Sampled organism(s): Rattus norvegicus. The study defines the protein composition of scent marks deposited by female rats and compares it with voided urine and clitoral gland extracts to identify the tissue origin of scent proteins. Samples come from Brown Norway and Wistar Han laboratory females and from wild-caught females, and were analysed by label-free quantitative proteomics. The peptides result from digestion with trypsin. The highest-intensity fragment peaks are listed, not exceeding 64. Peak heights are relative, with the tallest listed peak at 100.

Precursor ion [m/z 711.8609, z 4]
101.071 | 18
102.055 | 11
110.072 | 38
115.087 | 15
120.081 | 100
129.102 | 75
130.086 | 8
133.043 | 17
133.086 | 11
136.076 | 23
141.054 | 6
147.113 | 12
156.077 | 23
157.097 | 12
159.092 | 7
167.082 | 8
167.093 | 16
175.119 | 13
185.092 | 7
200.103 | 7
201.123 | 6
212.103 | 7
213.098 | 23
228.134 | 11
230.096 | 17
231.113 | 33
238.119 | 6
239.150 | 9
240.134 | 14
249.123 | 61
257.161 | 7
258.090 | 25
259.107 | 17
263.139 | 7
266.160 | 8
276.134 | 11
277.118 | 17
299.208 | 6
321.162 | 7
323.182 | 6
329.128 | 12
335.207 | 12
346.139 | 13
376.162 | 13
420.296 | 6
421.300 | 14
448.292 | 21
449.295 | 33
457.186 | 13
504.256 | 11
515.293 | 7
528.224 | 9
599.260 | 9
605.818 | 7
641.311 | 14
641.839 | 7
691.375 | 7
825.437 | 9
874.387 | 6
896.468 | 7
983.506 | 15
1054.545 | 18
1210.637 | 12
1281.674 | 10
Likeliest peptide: EFSPC[Carbamidomethyl]AQAAFQKVVAGVASALAHKYH[Carbamidomethyl]
Assignment confidence: uncertain, 40%
Annotation: imm F 120.081, int GV-CO 129.102, a2 249.123, imm H 110.072, int PC[Carbamidomethyl] 258.090, imm Y 136.076, y1 213.098, imm Q 101.071, y9 1054.545, b2 277.118, imm C(cam) 133.043, b2-H2O 259.107, int PC[Carbamidomethyl]-CO 230.096, y8 983.506, y4 641.311, b3-H2O 346.139, int PC[Carbamidomethyl]AQ 457.186, y2 376.162, int GV 157.097, int PC[Carbamidomethyl]A 329.128, y11 1210.637, y3 504.256, int FQ 276.134, a1 102.055, int VAG 228.134, y12 1281.674, int PC[Carbamidomethyl]AQA 528.224, y6 825.437, int PC[Carbamidomethyl]AQAA 599.260, int HK 266.160, int SP-H2O 167.082, int QK 257.161, int SP 185.092, y11 2+ 605.818, y4 2+ 321.162, y7 896.468, int AQ 200.103, y5 3+ 238.119